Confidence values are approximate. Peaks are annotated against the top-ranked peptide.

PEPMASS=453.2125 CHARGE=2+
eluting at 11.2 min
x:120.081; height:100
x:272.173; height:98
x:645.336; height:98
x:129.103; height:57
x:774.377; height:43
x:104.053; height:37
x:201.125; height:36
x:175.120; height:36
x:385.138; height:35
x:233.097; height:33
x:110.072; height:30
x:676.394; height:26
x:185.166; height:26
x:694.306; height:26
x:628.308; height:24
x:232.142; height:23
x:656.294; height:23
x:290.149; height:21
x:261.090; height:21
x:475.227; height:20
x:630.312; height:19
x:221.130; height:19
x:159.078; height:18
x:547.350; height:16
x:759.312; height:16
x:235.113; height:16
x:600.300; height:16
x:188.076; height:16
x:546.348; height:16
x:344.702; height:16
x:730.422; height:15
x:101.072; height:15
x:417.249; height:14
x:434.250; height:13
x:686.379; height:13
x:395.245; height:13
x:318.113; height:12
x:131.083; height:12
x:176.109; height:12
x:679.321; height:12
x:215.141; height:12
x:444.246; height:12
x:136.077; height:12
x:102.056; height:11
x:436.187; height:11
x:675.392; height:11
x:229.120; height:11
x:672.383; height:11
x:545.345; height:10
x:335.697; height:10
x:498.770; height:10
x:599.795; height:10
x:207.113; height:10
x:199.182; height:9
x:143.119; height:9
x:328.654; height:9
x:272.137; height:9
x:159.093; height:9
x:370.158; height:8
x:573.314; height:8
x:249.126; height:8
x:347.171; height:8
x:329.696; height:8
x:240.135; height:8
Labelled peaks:
175.12,y1+ +R
232.14,y2+ +G
347.17,y3+ +D
475.23,y4+ +Q
645.34,y6+ +GI
774.38,y7+ +E
261.09,b2+ +ME
318.11,b3+ +G
628.31,y6-NH3+
233.10,a2+
101.07,imm(Q)
102.06,imm(E)
104.05,imm(M)
Sequence: MEGIQDGR, 0.99
PTMs: none | Theoretical neutral mass: 904.4073 Da | Intensity explained: 28% | Bonds covered: 7 of 7 | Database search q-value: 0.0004 | From protein: Acetyltransferase (SAMN02745219_00380, A0A1M6BBU5) | Position in protein: 231-238 | Measured neutral mass: 904.410 Da | Order not shown by the fragments: none

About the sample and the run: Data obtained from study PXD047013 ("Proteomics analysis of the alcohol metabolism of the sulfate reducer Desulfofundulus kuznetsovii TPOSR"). Organism of origin: Desulfofundulus sp. TPOSR. Sample conditions: strain: TPOSR (DSM 110707); genome: GCF_011393055.1; material: cells; time: mid-exponential phase. The digesting enzyme was trypsin. Tandem mass spectra were obtained on Orbitrap Exploris 480 by means of HCD fragmentation.